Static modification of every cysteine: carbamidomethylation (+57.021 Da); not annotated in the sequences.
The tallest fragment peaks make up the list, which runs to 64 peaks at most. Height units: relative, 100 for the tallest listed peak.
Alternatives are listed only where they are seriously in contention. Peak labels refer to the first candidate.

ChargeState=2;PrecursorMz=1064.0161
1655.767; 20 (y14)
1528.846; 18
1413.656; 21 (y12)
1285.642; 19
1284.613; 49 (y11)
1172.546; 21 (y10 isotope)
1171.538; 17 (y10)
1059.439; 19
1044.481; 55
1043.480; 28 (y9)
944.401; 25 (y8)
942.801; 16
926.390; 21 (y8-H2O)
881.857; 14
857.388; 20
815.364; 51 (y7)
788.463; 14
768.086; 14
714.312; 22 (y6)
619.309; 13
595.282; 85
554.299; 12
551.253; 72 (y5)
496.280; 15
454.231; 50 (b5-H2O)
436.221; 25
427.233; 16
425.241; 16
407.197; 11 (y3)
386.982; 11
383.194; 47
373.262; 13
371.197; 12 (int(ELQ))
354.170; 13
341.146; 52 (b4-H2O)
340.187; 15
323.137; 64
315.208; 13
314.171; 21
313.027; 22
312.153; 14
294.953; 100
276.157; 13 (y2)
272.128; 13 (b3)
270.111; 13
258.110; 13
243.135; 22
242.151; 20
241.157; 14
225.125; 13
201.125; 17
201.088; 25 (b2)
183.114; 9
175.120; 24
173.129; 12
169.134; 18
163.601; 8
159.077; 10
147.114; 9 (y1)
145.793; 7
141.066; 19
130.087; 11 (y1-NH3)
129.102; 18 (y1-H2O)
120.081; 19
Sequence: EAASILQ(deam)ELQVETYGSMEK
Est. probability: 99%
Lower-ranked matches: none in contention
PTMs: deamidation on Q7 | Molecular formula: C91H147N21O35S | Error: +4.1 ppm | Bonds covered: 14 of 18 | Source protein: 26S proteasome non-ATPase regulatory subunit 12 (PSMD12, O00232) | Protein positions: 161-179 | Species: Homo sapiens | Residues whose order the peaks leave open: E1-A2, S4-I5, L6-Q7, G15-S16

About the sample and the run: The sample was obtained from Homo sapiens. The sample was digested using trypsin. Frag. method: HCD.